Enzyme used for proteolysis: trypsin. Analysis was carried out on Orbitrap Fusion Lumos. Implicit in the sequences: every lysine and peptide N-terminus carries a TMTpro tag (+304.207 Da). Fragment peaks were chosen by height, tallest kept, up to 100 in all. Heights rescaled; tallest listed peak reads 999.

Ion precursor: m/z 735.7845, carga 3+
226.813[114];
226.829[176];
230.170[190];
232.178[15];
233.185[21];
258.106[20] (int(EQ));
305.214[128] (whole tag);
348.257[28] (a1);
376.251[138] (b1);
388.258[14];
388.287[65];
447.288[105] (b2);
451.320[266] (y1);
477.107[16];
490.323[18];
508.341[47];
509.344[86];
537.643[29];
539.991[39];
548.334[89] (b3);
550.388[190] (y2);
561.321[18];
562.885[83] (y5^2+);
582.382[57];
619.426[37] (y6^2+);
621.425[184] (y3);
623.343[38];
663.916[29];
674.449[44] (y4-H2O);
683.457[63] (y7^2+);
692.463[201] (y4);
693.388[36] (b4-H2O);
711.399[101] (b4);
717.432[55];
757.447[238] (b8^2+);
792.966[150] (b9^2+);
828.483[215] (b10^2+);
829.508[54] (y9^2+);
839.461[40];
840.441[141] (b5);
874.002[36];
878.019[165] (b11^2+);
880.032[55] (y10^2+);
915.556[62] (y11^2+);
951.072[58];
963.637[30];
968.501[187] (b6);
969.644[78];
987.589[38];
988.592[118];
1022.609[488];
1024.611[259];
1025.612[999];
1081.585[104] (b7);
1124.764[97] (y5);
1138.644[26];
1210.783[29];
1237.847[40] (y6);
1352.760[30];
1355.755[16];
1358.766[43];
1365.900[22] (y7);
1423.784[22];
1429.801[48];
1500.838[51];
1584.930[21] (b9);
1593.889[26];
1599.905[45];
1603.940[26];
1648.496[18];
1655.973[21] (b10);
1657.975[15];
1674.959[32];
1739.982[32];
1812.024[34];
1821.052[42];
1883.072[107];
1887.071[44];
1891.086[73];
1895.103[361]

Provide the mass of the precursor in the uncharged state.
2204.332 Da, the result of (m/z minus 1.00728) times 3.

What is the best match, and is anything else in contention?
- AATYEQIKAAVK: 0.99

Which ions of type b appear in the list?
b1, b2, b3, b4, b5, b6, b7, b8, b9, b10 and b11.

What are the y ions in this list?
y1, y2, y3, y4, y5, y6, y7, y9, y10 and y11.